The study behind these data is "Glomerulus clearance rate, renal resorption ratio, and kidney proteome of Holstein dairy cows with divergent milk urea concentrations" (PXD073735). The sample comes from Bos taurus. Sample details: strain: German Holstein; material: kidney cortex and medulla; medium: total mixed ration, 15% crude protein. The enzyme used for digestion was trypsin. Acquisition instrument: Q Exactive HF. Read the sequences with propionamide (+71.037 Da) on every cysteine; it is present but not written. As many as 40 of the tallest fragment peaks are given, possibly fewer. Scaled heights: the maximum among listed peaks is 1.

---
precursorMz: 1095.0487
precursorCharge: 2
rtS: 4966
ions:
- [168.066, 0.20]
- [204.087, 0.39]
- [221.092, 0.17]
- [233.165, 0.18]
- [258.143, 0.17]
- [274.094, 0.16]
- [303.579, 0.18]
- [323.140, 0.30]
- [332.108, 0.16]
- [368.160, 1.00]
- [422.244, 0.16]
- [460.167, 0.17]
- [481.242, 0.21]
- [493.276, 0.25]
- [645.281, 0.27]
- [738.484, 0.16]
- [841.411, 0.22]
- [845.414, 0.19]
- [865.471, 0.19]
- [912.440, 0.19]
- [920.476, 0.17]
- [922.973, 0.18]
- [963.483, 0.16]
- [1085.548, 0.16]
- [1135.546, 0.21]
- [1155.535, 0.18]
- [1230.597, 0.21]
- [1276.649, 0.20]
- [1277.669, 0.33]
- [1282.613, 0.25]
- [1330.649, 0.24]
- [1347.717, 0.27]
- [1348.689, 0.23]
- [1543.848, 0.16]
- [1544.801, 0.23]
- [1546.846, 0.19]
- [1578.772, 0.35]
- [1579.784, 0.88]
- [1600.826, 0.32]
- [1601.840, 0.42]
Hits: {"GATDDKGPVAGWIN(+0.98)ALEAFQK": "uncertain, 55%"}
Neutral mass: 2188.083 Da
Fragment assignments:
mz,ion
422.244,y3
493.276,y4
1277.669,y11
1348.689,y12
1544.801,y14
1601.840,y15
865.471,y16(2+)
922.973,y17(2+)
460.167,b5
645.281,b7
841.411,b9
912.440,b10
1155.535,b12
258.143,y2-NH3
332.108,int(TDD)